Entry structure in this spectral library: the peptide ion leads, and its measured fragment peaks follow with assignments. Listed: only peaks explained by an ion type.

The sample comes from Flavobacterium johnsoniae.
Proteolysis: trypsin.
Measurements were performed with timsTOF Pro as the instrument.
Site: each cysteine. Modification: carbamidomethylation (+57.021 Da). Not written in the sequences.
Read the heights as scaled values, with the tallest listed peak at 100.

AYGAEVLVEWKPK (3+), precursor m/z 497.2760
226.156	8	y2-18
258.110	10	GAE internal
372.258	22	y3
558.339	8	y4
591.283	12	b6
669.372	8	y5-18
687.388	95	y5
709.882	5	y12^2+
786.448	100	y6
899.541	39	y7
1109.624	6	y9-18
Confidence: high, 99%